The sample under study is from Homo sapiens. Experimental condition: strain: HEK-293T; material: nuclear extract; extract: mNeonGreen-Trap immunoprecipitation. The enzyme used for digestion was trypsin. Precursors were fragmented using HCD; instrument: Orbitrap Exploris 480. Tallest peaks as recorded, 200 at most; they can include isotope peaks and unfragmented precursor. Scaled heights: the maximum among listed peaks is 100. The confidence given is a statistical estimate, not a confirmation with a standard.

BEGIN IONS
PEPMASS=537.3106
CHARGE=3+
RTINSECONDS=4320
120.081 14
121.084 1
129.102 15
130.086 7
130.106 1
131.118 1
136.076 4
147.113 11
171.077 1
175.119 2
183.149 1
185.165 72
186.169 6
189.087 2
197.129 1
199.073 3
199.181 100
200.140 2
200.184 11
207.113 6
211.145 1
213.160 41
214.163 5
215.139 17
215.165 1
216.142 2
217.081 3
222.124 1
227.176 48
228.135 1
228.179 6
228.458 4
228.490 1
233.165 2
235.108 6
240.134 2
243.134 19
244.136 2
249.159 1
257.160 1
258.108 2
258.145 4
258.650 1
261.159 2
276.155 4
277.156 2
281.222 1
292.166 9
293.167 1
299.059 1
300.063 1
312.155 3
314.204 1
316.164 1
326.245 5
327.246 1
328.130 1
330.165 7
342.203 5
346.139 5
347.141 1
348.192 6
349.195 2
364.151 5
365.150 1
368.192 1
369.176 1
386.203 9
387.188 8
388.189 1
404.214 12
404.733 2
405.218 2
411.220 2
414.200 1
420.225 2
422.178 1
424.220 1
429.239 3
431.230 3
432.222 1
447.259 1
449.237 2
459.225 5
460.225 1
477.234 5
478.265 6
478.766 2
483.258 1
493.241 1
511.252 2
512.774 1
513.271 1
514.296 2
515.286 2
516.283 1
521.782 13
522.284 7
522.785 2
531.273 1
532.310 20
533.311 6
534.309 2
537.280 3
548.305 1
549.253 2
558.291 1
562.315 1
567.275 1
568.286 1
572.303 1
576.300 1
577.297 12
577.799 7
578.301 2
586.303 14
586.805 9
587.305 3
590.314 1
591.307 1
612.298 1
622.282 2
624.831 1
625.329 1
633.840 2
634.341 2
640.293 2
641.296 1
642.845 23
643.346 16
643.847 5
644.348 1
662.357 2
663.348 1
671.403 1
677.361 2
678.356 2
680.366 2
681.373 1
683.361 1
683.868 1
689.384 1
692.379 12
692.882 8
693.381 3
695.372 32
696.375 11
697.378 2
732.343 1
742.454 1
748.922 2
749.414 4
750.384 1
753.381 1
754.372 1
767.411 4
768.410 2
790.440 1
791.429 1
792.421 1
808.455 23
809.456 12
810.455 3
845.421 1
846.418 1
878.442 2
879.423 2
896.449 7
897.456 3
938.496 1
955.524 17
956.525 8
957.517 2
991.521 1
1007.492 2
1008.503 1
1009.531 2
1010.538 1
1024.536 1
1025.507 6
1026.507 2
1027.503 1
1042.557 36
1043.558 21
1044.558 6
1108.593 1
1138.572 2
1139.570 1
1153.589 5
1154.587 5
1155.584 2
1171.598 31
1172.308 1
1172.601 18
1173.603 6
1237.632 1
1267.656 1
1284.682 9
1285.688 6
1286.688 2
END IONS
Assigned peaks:
- 147.113: y1
- 276.155: y2
- 404.214: y3
- 532.310: y4
- 695.372: y5
- 348.192: y5++
- 808.455: y6
- 404.733: y6++
- 955.524: y7
- 478.265: y7++
- 1042.557: y8
- 521.782: y8++
- 1171.598: y9
- 586.303: y9++
- 1284.682: y10
- 642.845: y10++
- 692.379: y11++
- 748.922: y12++
- 227.176: b2
- 326.245: b3
- 129.102: y1-H2O
- 130.086: y1-NH3
- 258.145: y2-H2O
- 386.203: y3-H2O
- 387.188: y3-NH3
- 514.296: y4-H2O
- 515.286: y4-NH3
- 677.361: y5-H2O
- 790.440: y6-H2O
- 791.429: y6-NH3
- 938.496: y7-NH3
- 1024.536: y8-H2O
- 512.774: y8-H2O++
- 1153.589: y9-H2O
- 577.297: y9-H2O++
- 1267.656: y10-NH3
- 633.840: y10-H2O++
- 683.868: y11-NH3++
- 199.181: a2
- 185.165: int. LV-CO
- 189.087: int. ES-CO
- 199.073: int. ES-H2O
- 207.113: int. SF-CO
- 213.160: int. LV
- 215.139: int. LE-CO
- 217.081: int. ES
- 233.165: int. FL-CO
- 235.108: int. SF
- 243.134: int. LE
- 249.159: int. LY-CO
- 257.160: int. KQ
- 258.108: int. QE
- 261.159: int. FL
- 277.156: int. LY
- 292.166: int. YK
- 312.155: int. LES-H2O
- 330.165: int. LES
- 342.203: int. VLE
- 346.139: int. ESF-H2O
- 364.151: int. ESF
- 420.225: int. YKQ
- 424.220: int. FLY
- 477.234: int. LESF
- 511.252: int. SFLY
- 533.311: int. LYKQ
- 120.081: immonium F
- 136.076: immonium Y
- 121.084: immonium F M+1
- 130.106: y1-H2O M+1
- 186.169: int. LV-CO M+1
- 200.184: a2 M+1
- 214.163: int. LV M+1
- 215.165: int. LV M+2
- 216.142: int. LE-CO M+1
- 228.179: b2 M+1
- 244.136: int. LE M+1
- 293.167: int. YK M+1
- 327.246: b3 M+1
- 347.141: int. ESF-H2O M+1
- 388.189: y3-NH3 M+1
- 405.218: y3 M+1
- 478.766: y7++ M+1
- 513.271: y8-H2O++ M+1
- 522.284: y8++ M+1
- 522.785: y8++ M+2
- 577.799: y9-H2O++ M+1
- 578.301: y9-H2O++ M+2
- 586.805: y9++ M+1
- 587.305: y9++ M+2
- 634.341: y10-H2O++ M+1
- 643.346: y10++ M+1
- 643.847: y10++ M+2
- 644.348: y10++ M+3
- 692.882: y11++ M+1
- 693.381: y11++ M+2
- 696.375: y5 M+1
- 697.378: y5 M+2
- 809.456: y6 M+1
- 810.455: y6 M+2
- 956.525: y7 M+1
- 1043.558: y8 M+1
- 1044.558: y8 M+2
- 1154.587: y9-H2O M+1
- 1155.584: y9-H2O M+2
- 1172.601: y9 M+1
- 1173.603: y9 M+2
- 1285.688: y10 M+1
- 1286.688: y10 M+2
Possible identities:
* LLVLESFLYKQEK (confidence 99%)
Elemental formula: C77H124N16O21
Calculated mass: 1608.9127 Da
Mass error: -1.7 ppm
Backbone bonds with an ion: 12 of 12
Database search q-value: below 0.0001
Protein match: FLYWCH-type zinc finger-containing protein 1 (FLYWCH1, Q4VC44)
Protein's organism: Homo sapiens